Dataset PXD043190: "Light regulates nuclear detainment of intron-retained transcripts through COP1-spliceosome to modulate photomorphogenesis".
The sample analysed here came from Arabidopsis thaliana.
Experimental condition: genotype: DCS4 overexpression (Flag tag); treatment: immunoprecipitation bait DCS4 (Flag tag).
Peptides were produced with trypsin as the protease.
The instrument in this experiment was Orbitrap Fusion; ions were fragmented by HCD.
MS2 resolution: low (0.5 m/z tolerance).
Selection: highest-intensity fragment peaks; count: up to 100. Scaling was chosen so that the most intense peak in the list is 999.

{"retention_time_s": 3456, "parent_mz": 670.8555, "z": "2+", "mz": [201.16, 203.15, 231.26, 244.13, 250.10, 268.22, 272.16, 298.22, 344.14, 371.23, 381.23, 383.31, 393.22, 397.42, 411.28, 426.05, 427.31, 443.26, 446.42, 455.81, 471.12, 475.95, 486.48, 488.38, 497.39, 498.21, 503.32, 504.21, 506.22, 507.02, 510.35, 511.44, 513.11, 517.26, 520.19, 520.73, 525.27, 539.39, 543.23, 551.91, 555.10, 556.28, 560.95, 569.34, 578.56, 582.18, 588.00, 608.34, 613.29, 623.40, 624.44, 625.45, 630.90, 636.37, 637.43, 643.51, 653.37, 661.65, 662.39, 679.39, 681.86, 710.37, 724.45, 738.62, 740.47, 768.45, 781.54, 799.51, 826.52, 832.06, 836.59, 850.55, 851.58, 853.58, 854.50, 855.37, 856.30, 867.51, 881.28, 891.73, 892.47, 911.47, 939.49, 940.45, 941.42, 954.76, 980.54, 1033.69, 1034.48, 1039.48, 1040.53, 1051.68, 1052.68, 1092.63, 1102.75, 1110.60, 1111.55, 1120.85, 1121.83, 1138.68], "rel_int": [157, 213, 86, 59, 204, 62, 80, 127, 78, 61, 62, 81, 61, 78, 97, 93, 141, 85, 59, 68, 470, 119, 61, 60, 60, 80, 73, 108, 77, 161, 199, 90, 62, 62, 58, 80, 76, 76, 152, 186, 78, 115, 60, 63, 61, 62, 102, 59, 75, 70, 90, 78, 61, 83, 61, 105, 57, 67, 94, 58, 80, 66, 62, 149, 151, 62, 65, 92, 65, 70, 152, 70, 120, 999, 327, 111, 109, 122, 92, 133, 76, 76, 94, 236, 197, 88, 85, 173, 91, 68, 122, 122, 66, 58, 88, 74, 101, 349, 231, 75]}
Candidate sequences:
1) LPSIVNNDPTSLA - confident, 99%
Modifications: none
Calculated monoisotopic mass: 1339.6983 Da
Error: -1.4 ppm
Peptide ends: one end was not made by the enzyme
Stretches of unproven order: L1-S3, P9-T10, L12-A13
Fragment assignments:
| m/z | ion |
|---|---|
| 203.15 | y2 |
| 488.38 | y5 |
| 298.22 | b3 |
| 411.28 | b4 |
| 510.35 | b5 |
| 624.44 | b6 |
| 738.62 | b7 |
| 853.58 | b8 |
| 1051.68 | b10 |
| 1138.68 | b11 |
| 272.16 | y3-H2O |
| 393.22 | b4-H2O |
| 1033.69 | b10-H2O |
| 383.31 | a4 |
| 511.44 | b5 isotope |
| 854.50 | b8 isotope |
| 1052.68 | b10 isotope |